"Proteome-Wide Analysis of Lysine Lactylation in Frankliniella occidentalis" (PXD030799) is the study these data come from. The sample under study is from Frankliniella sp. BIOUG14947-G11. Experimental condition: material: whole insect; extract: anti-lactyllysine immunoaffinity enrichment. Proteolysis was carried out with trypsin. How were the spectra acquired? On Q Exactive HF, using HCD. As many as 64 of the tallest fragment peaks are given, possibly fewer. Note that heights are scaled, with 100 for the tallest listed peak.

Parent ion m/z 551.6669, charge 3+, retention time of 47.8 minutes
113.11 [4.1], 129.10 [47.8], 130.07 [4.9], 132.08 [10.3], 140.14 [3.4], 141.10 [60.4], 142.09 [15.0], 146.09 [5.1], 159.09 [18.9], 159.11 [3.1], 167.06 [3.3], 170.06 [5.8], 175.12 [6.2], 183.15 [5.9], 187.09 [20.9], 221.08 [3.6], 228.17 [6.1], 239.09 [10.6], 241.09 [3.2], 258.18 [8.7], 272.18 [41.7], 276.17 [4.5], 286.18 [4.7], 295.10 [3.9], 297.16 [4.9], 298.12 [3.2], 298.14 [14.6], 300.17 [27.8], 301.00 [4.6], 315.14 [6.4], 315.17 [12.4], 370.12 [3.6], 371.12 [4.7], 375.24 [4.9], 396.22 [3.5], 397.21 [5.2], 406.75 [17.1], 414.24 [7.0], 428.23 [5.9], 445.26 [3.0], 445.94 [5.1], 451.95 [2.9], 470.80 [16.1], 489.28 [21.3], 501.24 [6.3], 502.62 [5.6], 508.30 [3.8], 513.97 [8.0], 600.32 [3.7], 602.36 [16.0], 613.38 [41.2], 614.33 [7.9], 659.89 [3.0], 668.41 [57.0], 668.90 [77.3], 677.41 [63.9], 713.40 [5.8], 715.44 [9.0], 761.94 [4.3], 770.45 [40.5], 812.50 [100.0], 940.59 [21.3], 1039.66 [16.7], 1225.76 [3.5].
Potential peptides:
1. LWQK[+58.0055]VKPLLNVTR, probability 75%
2. something unlisted, probability 25%
Peak identities:
175.12 y(1)
276.17 y(2)
375.24 y(3)
489.28 y(4)
602.36 y(5)
715.44 y(6)
812.50 y(7)
406.75 y(7)++
940.59 y(8)
470.80 y(8)++
1039.66 y(9)
1225.76 y(10)
613.38 y(10)++
677.41 y(11)++
451.95 y(11)+++
770.45 y(12)++
513.97 y(12)+++
300.17 b(2)
428.23 b(3)
614.33 b(4)
713.40 b(5)
668.41 y(11)-H2O++
668.90 y(11)-NH3++
761.94 y(12)-NH3++
272.18 a(2)
228.17 int VK
258.18 int K[+58.0055]V-CO
286.18 int K[+58.0055]V
315.14 int WQ
315.17 int QK[+58.0055]
414.24 int QK[+58.0055]V
501.24 int WQK[+58.0055]
600.32 int WQK[+58.0055]V
159.09 Imm-W